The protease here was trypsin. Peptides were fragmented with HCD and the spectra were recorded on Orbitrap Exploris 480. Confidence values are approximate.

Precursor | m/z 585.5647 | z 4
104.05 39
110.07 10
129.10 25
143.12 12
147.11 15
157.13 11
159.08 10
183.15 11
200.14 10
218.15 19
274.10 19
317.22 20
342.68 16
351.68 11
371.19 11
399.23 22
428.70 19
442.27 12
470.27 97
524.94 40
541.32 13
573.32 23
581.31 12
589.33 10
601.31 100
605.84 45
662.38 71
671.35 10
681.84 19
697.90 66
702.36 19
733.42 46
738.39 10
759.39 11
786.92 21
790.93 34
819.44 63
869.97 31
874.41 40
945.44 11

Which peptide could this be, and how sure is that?
RIEAMTGDAALEMIRQHVVAK (prob. 0.99)

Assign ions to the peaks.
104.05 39 imm. M
110.07 10 imm. H
129.10 25 y1-H2O
143.12 12 unassigned
147.11 15 y1
157.13 11 unassigned
159.08 10 internal TG
183.15 11 unassigned
200.14 10 y2-H2O
218.15 19 y2
274.10 19 internal TGD
317.22 20 y3
342.68 16 b6-H2O++
351.68 11 b6++
371.19 11 b7-H2O++
399.23 22 b3
428.70 19 b8-H2O++
442.27 12 a4
470.27 97 b4
524.94 40 unassigned
541.32 13 y9++
573.32 23 a5
581.31 12 p-NH3++++
589.33 10 unassigned
601.31 100 b5
605.84 45 y10++
662.38 71 y11++
671.35 10 unassigned
681.84 19 unassigned
697.90 66 y12++
702.36 19 b6
733.42 46 y13++
738.39 10 unassigned
759.39 11 b7
786.92 21 unassigned
790.93 34 y14++
819.44 63 y15++
869.97 31 y16++
874.41 40 b8
945.44 11 b9

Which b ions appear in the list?
b3, b4, b5, b6, b7, b8 and b9.